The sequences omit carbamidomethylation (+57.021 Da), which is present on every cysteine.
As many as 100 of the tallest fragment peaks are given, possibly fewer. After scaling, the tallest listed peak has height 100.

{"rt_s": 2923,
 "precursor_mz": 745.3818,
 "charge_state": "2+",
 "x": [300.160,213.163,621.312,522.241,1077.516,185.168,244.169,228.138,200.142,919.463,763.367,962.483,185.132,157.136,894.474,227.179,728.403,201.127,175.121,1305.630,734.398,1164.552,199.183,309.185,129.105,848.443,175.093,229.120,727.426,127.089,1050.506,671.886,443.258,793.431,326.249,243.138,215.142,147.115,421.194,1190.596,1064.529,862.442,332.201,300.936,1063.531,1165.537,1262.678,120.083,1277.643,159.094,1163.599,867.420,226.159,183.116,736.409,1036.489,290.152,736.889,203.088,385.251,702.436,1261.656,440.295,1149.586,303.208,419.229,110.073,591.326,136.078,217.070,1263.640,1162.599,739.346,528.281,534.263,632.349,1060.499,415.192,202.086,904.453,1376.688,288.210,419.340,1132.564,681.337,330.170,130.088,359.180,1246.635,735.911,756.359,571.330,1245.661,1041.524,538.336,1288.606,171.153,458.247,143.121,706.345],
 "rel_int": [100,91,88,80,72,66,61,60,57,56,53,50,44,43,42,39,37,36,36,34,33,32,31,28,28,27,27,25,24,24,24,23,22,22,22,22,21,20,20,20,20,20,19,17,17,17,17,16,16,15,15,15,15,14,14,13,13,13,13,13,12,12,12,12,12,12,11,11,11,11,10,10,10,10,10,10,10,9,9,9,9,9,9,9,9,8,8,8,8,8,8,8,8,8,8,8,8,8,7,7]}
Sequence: LADLDNNIVTMDR
Confidence: very strong
Mods: none
Molecular formula: C61H104N18O23S
Theoretical neutral mass: 1488.7242 Da
Matched intensity: 29%
Bonds covered: 11 of 12
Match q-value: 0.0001
Neutral mass: 1488.749 Da
Peaks accounted for:
y1: 175.121
y2: 290.152
y3: 421.194
y4: 522.241
y5: 621.312
y6: 734.398
y7: 848.443
y8: 962.483
y9: 1077.516
y10: 1190.596
y11: 1305.630
b2: 185.132
b3: 300.160
b7: 756.359
y11-NH3: 1288.606
a2: 157.136
ADLD internal: 415.192
Further peaks fit a co-eluting peptide: IVINMGVGDATSNAK (2+, m/z 745.40): y1 147.115, b2 213.163, b3 326.249, y4 419.229, b4 440.295, y7 706.345, b7 727.426, y8 763.367, y9 862.442, y10 919.463, y11 1050.506, y12 1164.552

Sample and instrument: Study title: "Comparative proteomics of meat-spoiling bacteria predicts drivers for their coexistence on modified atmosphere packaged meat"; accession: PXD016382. Protease for the digest: trypsin. Instrument: Q Exactive HF-X; fragmentation: HCD.